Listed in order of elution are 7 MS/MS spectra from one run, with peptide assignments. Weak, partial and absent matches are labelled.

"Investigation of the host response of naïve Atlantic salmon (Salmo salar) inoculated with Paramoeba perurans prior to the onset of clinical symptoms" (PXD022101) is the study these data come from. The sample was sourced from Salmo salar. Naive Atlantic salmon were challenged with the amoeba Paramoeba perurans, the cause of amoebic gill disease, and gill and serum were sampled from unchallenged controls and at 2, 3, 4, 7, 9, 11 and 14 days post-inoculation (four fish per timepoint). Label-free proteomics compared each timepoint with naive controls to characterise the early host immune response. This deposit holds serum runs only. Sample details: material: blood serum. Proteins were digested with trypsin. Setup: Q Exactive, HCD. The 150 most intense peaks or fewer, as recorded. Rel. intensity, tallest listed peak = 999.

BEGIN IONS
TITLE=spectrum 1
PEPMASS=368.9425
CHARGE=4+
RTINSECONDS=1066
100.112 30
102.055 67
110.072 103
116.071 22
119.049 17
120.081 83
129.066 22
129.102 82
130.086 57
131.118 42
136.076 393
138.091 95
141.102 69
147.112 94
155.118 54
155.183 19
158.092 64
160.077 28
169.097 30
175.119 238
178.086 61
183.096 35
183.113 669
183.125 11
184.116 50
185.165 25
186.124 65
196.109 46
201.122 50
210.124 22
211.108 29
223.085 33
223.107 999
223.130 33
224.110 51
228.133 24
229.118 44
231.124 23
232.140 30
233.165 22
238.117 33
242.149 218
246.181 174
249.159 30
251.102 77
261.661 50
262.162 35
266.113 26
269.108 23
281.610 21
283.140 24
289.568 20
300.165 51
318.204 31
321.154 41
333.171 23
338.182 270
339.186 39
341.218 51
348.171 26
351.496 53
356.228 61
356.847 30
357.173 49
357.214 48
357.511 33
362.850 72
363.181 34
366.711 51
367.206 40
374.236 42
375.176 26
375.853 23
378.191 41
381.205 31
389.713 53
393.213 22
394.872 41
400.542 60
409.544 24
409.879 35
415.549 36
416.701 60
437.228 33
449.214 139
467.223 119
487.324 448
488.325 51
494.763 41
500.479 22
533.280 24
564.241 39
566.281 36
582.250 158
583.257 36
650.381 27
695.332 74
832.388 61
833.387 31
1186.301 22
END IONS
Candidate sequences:
1) EVLNK[Carbamidomethyl]HIDEYR - 0.70
Peak assignments: 136.08 is Imm-Y | 338.18 is y2 | 175.12 is y1 | 582.25 is y4 | 449.21 is y3-H2O | 467.22 is y3 | 110.07 is Imm-H | 695.33 is y5 | 102.06 is a1 | 158.09 is y1-NH3 | 832.39 is y6 | 416.70 is y6++ | 389.71 is b6++ | 201.12 is a2 | 229.12 is b2 | 321.15 is y2-NH3 | 494.76 is b8-H2O++ | 339.19 is y2 isotope | 564.24 is y4-H2O | 566.28 is y8++ | 583.26 is y4 isotope | 415.55 is y9+++ | 437.23 is NK[Carbamidomethyl]H internal | 833.39 is y6 isotope | 381.21 is b6-NH3++ | 211.11 is b2-H2O | 348.17 is y5++

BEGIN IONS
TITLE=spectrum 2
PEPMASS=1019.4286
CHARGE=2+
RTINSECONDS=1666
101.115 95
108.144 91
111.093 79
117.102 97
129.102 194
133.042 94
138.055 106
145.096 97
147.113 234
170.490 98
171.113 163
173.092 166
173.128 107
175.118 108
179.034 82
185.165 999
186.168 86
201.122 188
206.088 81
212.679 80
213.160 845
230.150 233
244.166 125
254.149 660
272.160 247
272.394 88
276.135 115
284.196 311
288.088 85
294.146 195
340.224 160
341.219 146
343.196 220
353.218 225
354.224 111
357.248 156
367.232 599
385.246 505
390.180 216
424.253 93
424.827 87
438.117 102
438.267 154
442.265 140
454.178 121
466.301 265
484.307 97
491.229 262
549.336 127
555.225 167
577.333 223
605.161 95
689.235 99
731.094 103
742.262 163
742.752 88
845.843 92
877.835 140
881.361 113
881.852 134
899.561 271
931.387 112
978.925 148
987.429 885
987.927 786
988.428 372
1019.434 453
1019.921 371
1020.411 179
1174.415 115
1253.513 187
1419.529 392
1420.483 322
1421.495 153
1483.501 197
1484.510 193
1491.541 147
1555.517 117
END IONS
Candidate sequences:
1) IVATVAPC[Carbamidomethyl]C[Carbamidomethyl]SGDMVTC[Carbamidomethyl]M[Oxidation]K with a sodium ion in place of a proton (+21.982 Da) (unlocalised) - 0.90
Peak assignments: 185.17 is a2 | 987.43 is precursor-CH4SO++ | 213.16 is b2 | 987.93 is precursor-CH4SO++ isotope | 254.15 is VAT-H2O internal | 367.23 is b4-H2O | 385.25 is b4 | 1019.43 is precursor++ | 988.43 is precursor-CH4SO++ 2nd isotope | 284.20 is b3 | 466.30 is b5-H2O | 491.23 is y4-CH4SO | 272.16 is VAT internal | 147.11 is y1 | 230.15 is y2-CH4SO | 343.20 is ATVA internal | 390.18 is y3-CH4SO | 1483.50 is y12 | 294.15 is y2 | 129.10 is y1-H2O | 1484.51 is y12 isotope | 1253.51 is b12 | 555.23 is y4 | 742.26 is y12++ | 357.25 is a4 | 877.84 is y15++ | 454.18 is y3 | 276.14 is y2-H2O | 484.31 is b5 | 133.04 is Imm-C(cam) | 186.17 is a2 isotope

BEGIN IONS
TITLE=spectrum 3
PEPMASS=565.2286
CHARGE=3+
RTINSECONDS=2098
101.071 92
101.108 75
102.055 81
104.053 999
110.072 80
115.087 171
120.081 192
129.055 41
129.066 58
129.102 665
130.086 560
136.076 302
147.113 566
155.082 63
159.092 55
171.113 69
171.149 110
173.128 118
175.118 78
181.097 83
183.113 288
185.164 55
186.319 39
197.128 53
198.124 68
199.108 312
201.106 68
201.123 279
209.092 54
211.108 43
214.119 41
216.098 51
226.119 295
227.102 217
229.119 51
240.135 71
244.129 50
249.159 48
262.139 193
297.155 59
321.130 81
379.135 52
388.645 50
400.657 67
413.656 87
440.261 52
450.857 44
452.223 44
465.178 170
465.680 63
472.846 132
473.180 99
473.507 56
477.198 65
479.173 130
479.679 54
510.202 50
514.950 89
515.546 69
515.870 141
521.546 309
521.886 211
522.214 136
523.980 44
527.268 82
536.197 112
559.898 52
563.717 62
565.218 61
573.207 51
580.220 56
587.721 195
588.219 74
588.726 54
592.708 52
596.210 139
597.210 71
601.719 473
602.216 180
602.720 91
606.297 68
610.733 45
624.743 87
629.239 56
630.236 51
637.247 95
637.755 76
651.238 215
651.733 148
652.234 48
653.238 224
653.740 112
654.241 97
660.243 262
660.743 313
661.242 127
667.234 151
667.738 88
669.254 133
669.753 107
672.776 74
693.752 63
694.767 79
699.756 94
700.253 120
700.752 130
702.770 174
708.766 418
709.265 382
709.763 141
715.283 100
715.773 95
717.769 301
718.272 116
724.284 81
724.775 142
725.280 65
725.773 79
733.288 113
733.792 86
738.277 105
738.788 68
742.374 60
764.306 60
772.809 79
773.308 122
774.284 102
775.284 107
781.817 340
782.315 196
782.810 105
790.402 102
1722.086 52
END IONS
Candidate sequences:
1) MPQASFQEMGGMVDK with a calcium ion in place of two protons (+37.947 Da); the site is not settled - 0.40
Peak assignments: 104.05 is Imm-M | 129.10 is y1-H2O | 147.11 is y1 | 130.09 is y1-NH3 | 781.82 is y14++ | 660.74 is y12-NH3++ | 521.55 is y14+++ | 660.24 is y12-H2O++ | 782.32 is y14++ isotope | 262.14 is y2 | 120.08 is Imm-F | 724.78 is y13-NH3++ | 669.25 is y12++ | 661.24 is y12-NH3++ isotope | 773.31 is y14-NH3++ | 733.29 is y13++ | 669.75 is y12++ isotope | 782.81 is y14++ 2nd isotope | 101.07 is Imm-Q | 624.74 is y11-H2O++ | 733.79 is y13++ isotope | 724.28 is y13-H2O++ | 772.81 is y14-H2O++ | 101.11 is Imm-K | 606.30 is y6 | 201.11 is a2 | 725.28 is y13-NH3++ isotope | 297.16 is PQA internal | 244.13 is y2-H2O

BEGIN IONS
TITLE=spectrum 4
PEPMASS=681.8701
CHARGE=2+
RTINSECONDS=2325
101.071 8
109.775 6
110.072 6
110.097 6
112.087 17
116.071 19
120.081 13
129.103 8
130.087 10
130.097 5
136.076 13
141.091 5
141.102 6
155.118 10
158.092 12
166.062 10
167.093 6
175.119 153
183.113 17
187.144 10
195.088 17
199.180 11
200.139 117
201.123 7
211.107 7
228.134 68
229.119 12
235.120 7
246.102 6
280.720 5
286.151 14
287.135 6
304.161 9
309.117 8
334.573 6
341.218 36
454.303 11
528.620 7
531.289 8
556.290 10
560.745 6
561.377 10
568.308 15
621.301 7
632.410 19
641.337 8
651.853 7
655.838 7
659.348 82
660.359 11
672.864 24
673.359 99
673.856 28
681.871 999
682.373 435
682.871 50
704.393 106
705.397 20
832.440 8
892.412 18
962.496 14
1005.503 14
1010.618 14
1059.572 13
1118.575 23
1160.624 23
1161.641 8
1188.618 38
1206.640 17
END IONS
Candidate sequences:
1) NILILDQVQER plus a sodium ion in place of a proton (+21.982 Da), site not determined - 0.90
Organism: Salmo salar
Peak assignments: 681.87 is precursor++ | 682.37 is precursor++ isotope | 175.12 is y1 | 200.14 is a2 | 704.39 is b6 | 673.36 is precursor-NH3++ | 659.35 is y5 | 228.13 is b2 | 682.87 is precursor++ 2nd isotope | 1188.62 is b10 | 341.22 is b3 | 673.86 is precursor-NH3++ isotope | 672.86 is precursor-H2O++ | 1160.62 is a10 | 1118.58 is y9-NH3 | 705.40 is b6 isotope | 892.41 is y7-NH3 | 112.09 is Imm-R-NH3 | 568.31 is y9++ | 1005.50 is y8-NH3 | 286.15 is y2-H2O | 1059.57 is b9 | 158.09 is y1-NH3 | 454.30 is b4 | 304.16 is y2 | 641.34 is y5-H2O | 531.29 is y4 | 101.07 is Imm-Q | 211.11 is b2-NH3 | 287.14 is y2-NH3

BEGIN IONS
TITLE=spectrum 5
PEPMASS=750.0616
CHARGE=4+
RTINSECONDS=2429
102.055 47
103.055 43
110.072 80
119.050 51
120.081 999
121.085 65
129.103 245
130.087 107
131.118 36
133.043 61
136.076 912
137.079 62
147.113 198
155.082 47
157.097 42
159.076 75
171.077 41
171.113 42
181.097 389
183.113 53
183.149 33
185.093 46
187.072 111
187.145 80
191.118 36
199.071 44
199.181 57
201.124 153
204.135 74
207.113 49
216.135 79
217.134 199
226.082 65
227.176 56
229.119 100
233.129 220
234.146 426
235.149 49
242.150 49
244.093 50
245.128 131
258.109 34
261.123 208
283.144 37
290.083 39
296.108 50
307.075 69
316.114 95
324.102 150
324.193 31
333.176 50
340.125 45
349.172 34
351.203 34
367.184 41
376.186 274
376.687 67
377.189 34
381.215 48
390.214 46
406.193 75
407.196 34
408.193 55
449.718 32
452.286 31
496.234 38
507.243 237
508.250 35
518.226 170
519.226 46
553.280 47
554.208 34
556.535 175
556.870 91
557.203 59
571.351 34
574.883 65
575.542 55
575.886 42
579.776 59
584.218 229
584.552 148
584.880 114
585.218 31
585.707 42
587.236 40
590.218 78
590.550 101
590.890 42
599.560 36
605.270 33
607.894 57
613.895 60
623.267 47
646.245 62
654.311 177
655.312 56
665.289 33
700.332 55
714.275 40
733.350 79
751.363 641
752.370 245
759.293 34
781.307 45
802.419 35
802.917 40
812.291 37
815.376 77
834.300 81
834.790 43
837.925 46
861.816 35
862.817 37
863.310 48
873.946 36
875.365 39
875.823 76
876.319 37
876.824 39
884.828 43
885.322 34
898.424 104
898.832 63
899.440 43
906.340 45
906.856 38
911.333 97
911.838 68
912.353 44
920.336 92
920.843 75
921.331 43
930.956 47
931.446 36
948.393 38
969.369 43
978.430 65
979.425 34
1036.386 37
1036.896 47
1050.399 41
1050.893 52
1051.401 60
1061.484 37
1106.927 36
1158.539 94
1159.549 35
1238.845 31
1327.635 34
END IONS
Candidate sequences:
1) YC[Carbamidomethyl]TTLQYSDASSHDTAPYFPFTGDSK with a potassium ion in place of a proton (+37.956 Da) (unlocalised) - 0.40
Peak assignments: 120.08 is Imm-F | 136.08 is Imm-Y | 234.15 is y2 | 376.19 is y7++ | 129.10 is y1-H2O | 507.24 is y5 | 233.13 is PY-CO internal | 261.12 is PY internal | 217.13 is FP-CO internal | 147.11 is y1 | 654.31 is y6 | 518.23 is PFTGD internal | 324.10 is b2 | 245.13 is FP internal | 130.09 is y1-NH3 | 898.42 is y8 | 911.33 is b16-H2O++ | 1158.54 is y10 | 920.34 is b16++ | 834.30 is b14++ | 110.07 is Imm-H | 733.35 is y7-H2O | 216.14 is y2-H2O | 875.82 is b15-H2O++ | 920.84 is b16++ isotope | 406.19 is y4 | 159.08 is AS internal | 911.84 is b16-H2O++ isotope | 376.69 is y7++ isotope | 121.09 is Imm-F isotope | 137.08 is Imm-Y isotope | 133.04 is Imm-C(cam) | 1051.40 is b18++ 2nd isotope | 579.78 is y10++ | 655.31 is y6 isotope | 408.19 is PYF internal | 1050.89 is b18++ isotope | 296.11 is a2 | 242.15 is LQ internal | 235.15 is y2 isotope | 519.23 is PFTGD internal isotope | 340.13 is SHD internal | 884.83 is b15++ | 1050.40 is b18++ | 367.18 is y7-H2O++ | 876.82 is b15-H2O++ 2nd isotope | 876.32 is b15-H2O++ isotope | 1061.48 is y9 | 1106.93 is y20-H2O++ | 508.25 is y5 isotope | 1159.55 is y10 isotope | 377.19 is y7++ 2nd isotope | 885.32 is b15++ isotope | 407.20 is y4 isotope | 349.17 is y3 | 449.72 is y8++

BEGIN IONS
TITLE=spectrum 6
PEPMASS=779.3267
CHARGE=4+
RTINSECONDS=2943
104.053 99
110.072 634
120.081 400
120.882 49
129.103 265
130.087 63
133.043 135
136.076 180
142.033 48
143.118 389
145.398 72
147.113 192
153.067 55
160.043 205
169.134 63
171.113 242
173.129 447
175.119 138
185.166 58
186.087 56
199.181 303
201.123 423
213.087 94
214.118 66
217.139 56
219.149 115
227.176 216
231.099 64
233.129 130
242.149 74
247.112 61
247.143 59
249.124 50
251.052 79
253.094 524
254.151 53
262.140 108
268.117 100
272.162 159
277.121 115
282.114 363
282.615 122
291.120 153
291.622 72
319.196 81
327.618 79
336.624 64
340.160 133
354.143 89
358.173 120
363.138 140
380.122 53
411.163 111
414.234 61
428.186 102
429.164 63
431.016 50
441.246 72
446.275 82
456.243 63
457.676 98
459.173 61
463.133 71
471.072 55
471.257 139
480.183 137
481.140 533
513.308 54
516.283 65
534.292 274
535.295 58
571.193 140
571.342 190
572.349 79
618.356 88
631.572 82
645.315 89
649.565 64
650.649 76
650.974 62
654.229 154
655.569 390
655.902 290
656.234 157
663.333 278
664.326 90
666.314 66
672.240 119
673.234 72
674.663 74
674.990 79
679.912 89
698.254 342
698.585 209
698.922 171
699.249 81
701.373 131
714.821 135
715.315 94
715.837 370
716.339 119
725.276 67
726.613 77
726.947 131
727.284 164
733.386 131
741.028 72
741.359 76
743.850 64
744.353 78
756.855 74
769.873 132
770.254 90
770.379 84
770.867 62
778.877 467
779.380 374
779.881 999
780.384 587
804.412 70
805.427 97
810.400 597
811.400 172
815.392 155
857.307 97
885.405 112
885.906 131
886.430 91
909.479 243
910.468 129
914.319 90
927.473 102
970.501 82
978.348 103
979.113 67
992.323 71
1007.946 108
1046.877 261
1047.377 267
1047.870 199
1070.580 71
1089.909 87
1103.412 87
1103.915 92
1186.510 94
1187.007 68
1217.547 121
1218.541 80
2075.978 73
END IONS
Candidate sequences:
1) HDTGC[Carbamidomethyl]TAGGGADNMGVFYDAGLVFETNTAK with a calcium ion in place of two protons (+37.947 Da) (unlocalised) - 0.90
Peak assignments: 110.07 is Imm-H | 810.40 is y7 | 253.09 is b2 | 201.12 is y2-NH3 | 120.08 is Imm-F | 663.33 is y6 | 534.29 is y5 | 1047.38 is b21++ isotope | 129.10 is y1-H2O | 1046.88 is b21++ | 909.48 is y8 | 1047.87 is b21++ 2nd isotope | 147.11 is y1 | 136.08 is Imm-Y | 811.40 is y7 isotope | 654.23 is b6-H2O | 363.14 is b7-H2O++ | 571.19 is b5 | 133.04 is Imm-C(cam) | 885.91 is y16++ isotope | 672.24 is b6 | 885.41 is y16++ | 411.16 is b4 | 1007.95 is y18++ | 104.05 is Imm-M | 457.68 is b10++ | 857.31 is b9 | 1186.51 is y23++ | 1103.92 is b22++ isotope | 645.32 is y6-H2O | 354.14 is b3 | 1103.41 is b22++ | 319.20 is y3 | 327.62 is b6-H2O++ | 242.15 is AGL internal | 1187.01 is y23++ isotope | 725.28 is b7-H2O | 516.28 is y5-H2O | 336.62 is b6++ | 429.16 is b9++ | 130.09 is y1-NH3 | 535.30 is y5 isotope | 186.09 is AGG internal

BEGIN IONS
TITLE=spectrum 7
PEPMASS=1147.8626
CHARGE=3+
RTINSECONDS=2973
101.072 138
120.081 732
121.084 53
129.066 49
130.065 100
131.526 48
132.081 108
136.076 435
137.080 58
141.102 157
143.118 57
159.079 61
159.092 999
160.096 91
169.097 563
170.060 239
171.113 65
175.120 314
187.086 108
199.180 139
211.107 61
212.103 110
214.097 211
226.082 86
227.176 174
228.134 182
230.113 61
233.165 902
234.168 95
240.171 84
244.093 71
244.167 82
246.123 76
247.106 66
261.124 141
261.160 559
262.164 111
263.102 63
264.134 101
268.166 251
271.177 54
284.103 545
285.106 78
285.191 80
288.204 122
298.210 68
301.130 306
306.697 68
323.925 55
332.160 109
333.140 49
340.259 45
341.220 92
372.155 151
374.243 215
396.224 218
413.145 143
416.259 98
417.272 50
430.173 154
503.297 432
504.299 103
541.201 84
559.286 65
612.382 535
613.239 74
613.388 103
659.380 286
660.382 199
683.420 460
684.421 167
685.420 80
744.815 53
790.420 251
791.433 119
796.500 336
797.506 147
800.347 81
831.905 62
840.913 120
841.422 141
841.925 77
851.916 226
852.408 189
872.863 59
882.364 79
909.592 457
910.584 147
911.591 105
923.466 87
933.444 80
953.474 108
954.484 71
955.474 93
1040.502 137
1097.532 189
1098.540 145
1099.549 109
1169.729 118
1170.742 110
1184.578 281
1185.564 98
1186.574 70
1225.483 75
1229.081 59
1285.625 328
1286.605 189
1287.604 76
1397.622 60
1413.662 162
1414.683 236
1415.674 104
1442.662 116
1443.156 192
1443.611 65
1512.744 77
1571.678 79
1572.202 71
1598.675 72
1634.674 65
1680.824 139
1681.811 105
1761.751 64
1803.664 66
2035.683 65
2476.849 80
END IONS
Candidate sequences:
1) WNEQGGNSLTDFVQYPAVQTSGSYMGVSQLR and a sodium ion in place of a proton (+21.982 Da), position not fixed by the fragments - 0.90
Peak assignments: 159.09 is Imm-W | 120.08 is Imm-F | 284.10 is b2-NH3 | 136.08 is Imm-Y | 503.30 is y4 | 1285.63 is y12 | 175.12 is y1 | 301.13 is b2 | 659.38 is y6 | 1184.58 is y11 | 268.17 is PAV internal | 790.42 is y7 | 396.22 is PAVQ internal | 660.38 is y6 isotope | 1443.16 is y27++ isotope | 1097.53 is y10 | 1413.66 is y13 | 430.17 is b3 | 1098.54 is y10 isotope | 413.15 is b3-NH3 | 841.42 is y16++ isotope | 1680.82 is y16 | 101.07 is Imm-Q | 1040.50 is y9 | 288.20 is y2 | 840.91 is y16++ | 1442.66 is y27++ | 332.16 is YPA internal | 1099.55 is y10 2nd isotope | 953.47 is y8 | 504.30 is y4 isotope | 416.26 is y3 | 160.10 is Imm-W isotope | 541.20 is b4-NH3 | 285.11 is b2-NH3 isotope | 841.93 is y16++ 2nd isotope | 1512.74 is y14 | 1598.68 is b14 | 954.48 is y8 isotope | 1761.75 is b15 | 831.91 is y16-H2O++ | 137.08 is Imm-Y isotope | 271.18 is y2-NH3 | 121.08 is Imm-F isotope | 333.14 is TSGS internal